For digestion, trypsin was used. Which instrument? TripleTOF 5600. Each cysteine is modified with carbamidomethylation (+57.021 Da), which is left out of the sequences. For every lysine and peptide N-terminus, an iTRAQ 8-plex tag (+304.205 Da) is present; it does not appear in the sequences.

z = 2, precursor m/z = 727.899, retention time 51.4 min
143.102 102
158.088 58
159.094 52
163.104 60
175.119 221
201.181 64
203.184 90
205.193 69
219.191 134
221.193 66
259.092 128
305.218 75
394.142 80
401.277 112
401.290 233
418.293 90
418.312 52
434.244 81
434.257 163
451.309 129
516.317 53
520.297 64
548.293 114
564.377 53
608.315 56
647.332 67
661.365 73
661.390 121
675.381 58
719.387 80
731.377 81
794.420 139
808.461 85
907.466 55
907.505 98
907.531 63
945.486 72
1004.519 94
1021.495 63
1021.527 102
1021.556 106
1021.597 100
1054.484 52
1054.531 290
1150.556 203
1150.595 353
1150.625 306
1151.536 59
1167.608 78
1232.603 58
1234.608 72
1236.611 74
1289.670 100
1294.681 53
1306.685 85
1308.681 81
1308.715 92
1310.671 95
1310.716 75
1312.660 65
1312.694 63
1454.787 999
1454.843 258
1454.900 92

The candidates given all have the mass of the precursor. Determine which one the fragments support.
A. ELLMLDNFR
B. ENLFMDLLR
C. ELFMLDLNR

Select B (ENLFMDLLR). Matches among the b and y ions: 3 for A, 12 for B and 3 for C.

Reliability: 99%
What each peak is:
- y1, 175.119
- y3, 401.290
- y4, 516.317
- y6, 794.420
- y7, 907.505
- y8, 1021.556
- b1, 434.257
- b2, 548.293
- b3, 661.390
- b4, 808.461
- b6, 1054.531
- b7, 1167.608
- y8-17, 1004.519
- b7-17, 1150.556
- a2, 520.297
- prec-17^2, 719.387
- internal FMD, 394.142